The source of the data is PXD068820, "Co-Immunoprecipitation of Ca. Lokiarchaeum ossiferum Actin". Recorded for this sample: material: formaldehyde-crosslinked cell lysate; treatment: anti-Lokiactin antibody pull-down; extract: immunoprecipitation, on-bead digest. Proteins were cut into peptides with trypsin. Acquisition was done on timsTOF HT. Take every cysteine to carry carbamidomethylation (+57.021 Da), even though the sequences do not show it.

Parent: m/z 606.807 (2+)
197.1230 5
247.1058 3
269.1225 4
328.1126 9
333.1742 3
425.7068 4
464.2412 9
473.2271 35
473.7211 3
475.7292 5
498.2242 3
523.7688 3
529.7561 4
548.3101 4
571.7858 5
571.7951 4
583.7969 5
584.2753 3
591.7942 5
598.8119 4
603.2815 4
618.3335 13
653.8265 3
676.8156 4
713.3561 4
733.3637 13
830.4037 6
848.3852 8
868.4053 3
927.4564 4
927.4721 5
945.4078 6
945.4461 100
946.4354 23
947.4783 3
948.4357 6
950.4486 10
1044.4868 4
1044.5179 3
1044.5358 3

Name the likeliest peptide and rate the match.
1. APVPDDAIVCR: 99%

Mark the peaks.
PDD internal 328.1126 | y8++ 473.2271 | y5 618.3335 | y6 733.3637 | y7 848.3852 | y8 945.4461 | y9 1044.5179

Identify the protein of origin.
Ferredoxin--NADP reductase (NEF87_004805, A0ABY6HYA4), residues 601 to 611.

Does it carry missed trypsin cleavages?
Count: 0.